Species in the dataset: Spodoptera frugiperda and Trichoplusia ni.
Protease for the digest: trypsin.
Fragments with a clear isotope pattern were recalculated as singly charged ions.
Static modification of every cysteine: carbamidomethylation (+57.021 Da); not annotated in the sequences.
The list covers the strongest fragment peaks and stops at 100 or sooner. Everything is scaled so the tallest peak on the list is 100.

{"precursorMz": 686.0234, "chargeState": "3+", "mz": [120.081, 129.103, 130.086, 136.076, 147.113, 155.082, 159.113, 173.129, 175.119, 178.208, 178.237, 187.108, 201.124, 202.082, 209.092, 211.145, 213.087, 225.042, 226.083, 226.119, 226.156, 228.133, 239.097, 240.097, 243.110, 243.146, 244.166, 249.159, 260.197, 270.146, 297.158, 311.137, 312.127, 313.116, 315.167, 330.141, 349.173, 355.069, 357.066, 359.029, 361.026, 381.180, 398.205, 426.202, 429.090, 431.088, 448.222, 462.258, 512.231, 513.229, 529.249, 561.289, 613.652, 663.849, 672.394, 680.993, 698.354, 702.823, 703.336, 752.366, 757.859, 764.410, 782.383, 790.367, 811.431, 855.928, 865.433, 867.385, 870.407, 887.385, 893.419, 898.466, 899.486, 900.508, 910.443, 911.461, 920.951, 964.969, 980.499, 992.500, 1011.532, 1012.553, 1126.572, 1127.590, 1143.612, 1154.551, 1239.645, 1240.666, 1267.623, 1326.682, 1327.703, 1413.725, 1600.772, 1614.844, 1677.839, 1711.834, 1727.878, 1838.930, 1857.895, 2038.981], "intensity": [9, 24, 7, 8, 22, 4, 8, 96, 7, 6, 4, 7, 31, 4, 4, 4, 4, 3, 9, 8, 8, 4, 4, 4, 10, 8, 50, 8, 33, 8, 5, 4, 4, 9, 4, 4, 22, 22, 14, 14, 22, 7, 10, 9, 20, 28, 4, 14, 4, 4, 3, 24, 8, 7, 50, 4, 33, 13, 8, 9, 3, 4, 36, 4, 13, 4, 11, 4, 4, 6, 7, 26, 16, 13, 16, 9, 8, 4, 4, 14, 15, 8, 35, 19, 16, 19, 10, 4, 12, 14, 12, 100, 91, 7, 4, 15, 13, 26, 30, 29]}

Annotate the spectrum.
- 129.103: y1-H2O
- 130.086: y1-NH3
- 147.113: y1
- 173.129: a2
- 201.124: b2
- 260.197: y2
- 297.158: int(NSI-H2O)
- 315.167: int(NSI)
- 330.141: int(QNS)
- 426.202: b4-NH3
- 513.229: b5-NH3
- 561.289: y5
- 663.849: y12 2+
- 698.354: y6
- 811.431: y7
- 855.928: y16-NH3 2+
- 898.466: y8
- 1011.532: y9
- 1126.572: y10
- 1239.645: y11
- 1326.682: y12
- 1413.725: y13
- 1727.878: y16
- 1838.930: y17-NH3

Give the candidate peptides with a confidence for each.
TVQNSISSIDLSLHGEDIK (near certain)

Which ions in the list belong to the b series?
b2.

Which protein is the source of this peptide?
Sorting nexin-16 (LOC113508993, A0A7E5X5J3, Trichoplusia ni), residues 75 to 93.